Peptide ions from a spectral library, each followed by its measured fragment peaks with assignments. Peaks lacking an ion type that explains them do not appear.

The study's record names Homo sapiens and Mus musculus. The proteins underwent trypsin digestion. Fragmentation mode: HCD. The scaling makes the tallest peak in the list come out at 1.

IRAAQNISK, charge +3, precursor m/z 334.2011
[115.087, 0.070] internal-AA-CO
[129.102, 0.856] y1-H2O+
[130.086, 0.396] y1-NH3+
[143.082, 0.067] internal-AA
[147.112, 0.695] y1+
[200.139, 0.177] internal-NI-CO
[206.637, 0.066] b4++
[216.134, 0.199] y2-H2O+
[228.134, 0.087] internal-NI
[234.145, 1.000] y2+
[253.166, 0.329] b2-NH3+
[270.193, 0.211] b2+
[270.667, 0.075] b5++
[313.234, 0.129] a3+
[341.229, 0.350] b3+
[347.228, 0.250] y3+
[384.271, 0.263] a4+
[412.267, 0.608] b4+
[427.230, 0.466] internal-AQNI
[435.742, 0.245] y8-NH3++
[444.245, 0.166] y4-NH3+
[461.272, 0.211] y4+
[512.331, 0.094] a5+
[540.324, 0.341] b5+
[572.304, 0.166] y5-NH3+
[637.337, 0.206] b6-NH3+
[654.368, 0.376] b6+
Certainty: 0.99

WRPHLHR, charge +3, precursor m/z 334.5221
[110.071, 1.000] imm H
[112.087, 0.119] imm R-NH3
[156.593, 0.162] y2++
[158.093, 0.122] y1-NH3+
[159.092, 0.156] imm W
[175.119, 0.691] y1+
[213.135, 0.115] y3++
[281.663, 0.133] y4++
[289.153, 0.063] b4++
[312.178, 0.420] y2+
[328.847, 0.160] precursor-NH3+++
[330.190, 0.079] y5++
[343.188, 0.073] b2+
[399.731, 0.095] y6-NH3++
[408.243, 0.189] y6++
[425.260, 0.371] y3+
[549.305, 0.118] a4+
[562.314, 0.070] y4+
[577.297, 0.250] b4+
Certainty: 0.99

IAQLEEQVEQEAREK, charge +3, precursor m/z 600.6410
[129.102, 0.160] y1-H2O+
[130.086, 0.071] y1-NH3+
[147.113, 0.155] y1+
[157.133, 0.659] a2+
[185.129, 0.410] b2+
[200.103, 0.302] internal-AQ
[214.153, 0.137] internal-QL-CO
[240.099, 0.068] internal-EQ-H2O
[242.151, 0.074] internal-QL
[243.135, 0.077] internal-LE
[258.109, 0.100] internal-EQ
[313.186, 0.298] b3+
[369.142, 0.064] internal-EEQ-H2O
[387.151, 0.081] internal-EEQ
[432.255, 0.083] y3+
[442.228, 0.056] internal-AQLE
[445.223, 0.068] y7++
[494.757, 0.066] y8++
[500.236, 0.083] internal-QLEE
[503.295, 0.154] y4+
[550.276, 0.101] y9-NH3++
[558.788, 0.076] y9++
[614.801, 0.065] y10-NH3++
[623.308, 0.265] y10++
[632.335, 0.151] y5+
[678.819, 0.180] y11-H2O++
[684.362, 0.057] b6+
[687.828, 0.494] y11++
[735.361, 0.094] y12-H2O++
[744.369, 0.791] y12++
[760.394, 0.354] y6+
[799.393, 0.379] y13-H2O++
[799.888, 0.689] y13-NH3++
[808.401, 0.420] y13++
[835.402, 0.091] y14-NH3++
[843.917, 1.000] y14++
[871.427, 0.087] y7-H2O+
[872.417, 0.078] y7-NH3+
[889.438, 0.665] y7+
[988.507, 0.360] y8+
[1099.533, 0.113] y9-NH3+
[1116.562, 0.271] y9+
[1245.605, 0.247] y10+
[1374.638, 0.179] y11+
[1487.734, 0.106] y12+
Certainty: 0.99

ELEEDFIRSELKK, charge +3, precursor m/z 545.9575
[120.081, 0.193] imm F
[129.102, 0.963] y1-H2O+
[130.086, 0.203] y1-NH3+
[147.113, 0.494] y1+
[215.138, 0.661] a2+
[225.124, 0.282] b2-H2O+
[243.134, 0.096] b2+
[275.207, 0.093] y2+
[380.736, 0.089] y6++
[437.280, 0.089] y7++
[510.814, 0.283] y8++
[568.326, 0.405] y9++
[623.841, 0.204] y10-H2O++
[624.334, 0.129] y10-NH3++
[632.847, 0.724] y10++
[688.363, 0.534] y11-H2O++
[697.369, 1.000] y11++
[753.912, 0.096] y12++
[1101.516, 0.104] b9-H2O+
[1119.539, 0.118] b9+
Certainty: 0.99